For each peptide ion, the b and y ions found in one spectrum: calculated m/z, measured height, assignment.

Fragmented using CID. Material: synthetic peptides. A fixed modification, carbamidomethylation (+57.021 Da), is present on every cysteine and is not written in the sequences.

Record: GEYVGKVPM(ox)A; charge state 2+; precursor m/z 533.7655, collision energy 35
187.071/51 [b(2)]; 237.090/31 [y(2)]; 317.663/21 [b(6)^2+]; 334.143/876 [y(3)]; 350.135/258 [b(3)]; 359.202/31 [y(7)^2+]
415.724/155 [b(8)^2+]; 433.212/113 [y(4)]; 440.733/598 [y(8)^2+]; 449.203/422 [b(4)]; 489.242/453 [b(9)^2+]; 505.255/155 [y(9)^2+]
506.225/134 [b(5)]; 561.307/72 [y(5)]; 618.328/896 [y(6)]; 634.320/103 [b(6)]; 717.396/360 [y(7)]; 733.388/999 [b(7)]
880.460/103 [y(8)]

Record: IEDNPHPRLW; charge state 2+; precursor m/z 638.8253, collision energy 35
205.097/45 [y(1)]; 243.134/89 [b(2)]; 318.181/30 [y(2)]; 353.661/30 [b(6)^2+]; 354.701/194 [y(5)^2+]; 358.161/30 [b(3)]
403.227/149 [y(6)^2+]; 460.248/134 [y(7)^2+]; 472.204/134 [b(4)]; 474.282/179 [y(3)]; 480.238/119 [b(8)^2+]; 517.762/283 [y(8)^2+]
536.780/462 [b(9)^2+]; 569.257/45 [b(5)]; 571.335/999 [y(4)]; 582.283/179 [y(9)^2+]; 706.315/447 [b(6)]; 708.394/179 [y(5)]
803.368/60 [b(7)]; 805.447/418 [y(6)]; 919.490/89 [y(7)]; 959.469/45 [b(8)]; 1034.517/89 [y(8)]; 1072.553/60 [b(9)]

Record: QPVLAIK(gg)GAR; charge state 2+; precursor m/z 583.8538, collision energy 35
175.119/280 [y(1)]; 226.119/60 [b(2)]; 246.156/140 [y(2)]; 303.178/919 [y(3)]; 325.187/50 [b(3)]; 329.703/70 [y(5)^2+]
365.222/40 [y(6)^2+]; 421.764/799 [y(7)^2+]; 438.271/70 [b(4)]; 461.279/50 [b(8)^2+]; 471.298/450 [y(8)^2+]; 496.798/30 [b(9)^2+]
509.308/60 [b(5)]; 519.825/120 [y(9)^2+]; 545.315/999 [y(4)]; 622.392/70 [b(6)]; 658.399/979 [y(5)]; 729.437/679 [y(6)]
842.521/200 [y(7)]; 864.530/150 [b(7)]; 921.552/20 [b(8)]; 941.589/110 [y(8)]; 992.589/90 [b(9)]

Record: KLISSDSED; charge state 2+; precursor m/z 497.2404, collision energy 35
263.087/30 [y(2)]; 350.119/90 [y(3)]; 355.270/10 [b(3)]; 430.722/70 [b(8)^2+]; 442.302/999 [b(4)]; 465.146/100 [y(4)]
529.334/110 [b(5)]; 552.178/849 [y(5)]; 644.361/100 [b(6)]; 731.393/40 [b(7)]; 860.436/310 [b(8)]

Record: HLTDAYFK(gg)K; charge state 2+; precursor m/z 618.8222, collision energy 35
234.116/20 [b(4)^2+]; 251.150/450 [b(2)]; 352.198/40 [b(3)]; 389.251/80 [y(2)]; 443.227/20 [y(6)^2+]; 467.225/130 [b(4)]
536.319/120 [y(3)]; 538.262/60 [b(5)]; 545.769/30 [b(8)^2+]; 550.293/40 [y(8)^2+]; 699.382/90 [y(4)]; 701.325/80 [b(6)]
770.420/230 [y(5)]; 848.394/100 [b(7)]; 885.446/160 [y(6)]; 986.494/999 [y(7)]; 1090.532/110 [b(8)]; 1099.578/140 [y(8)]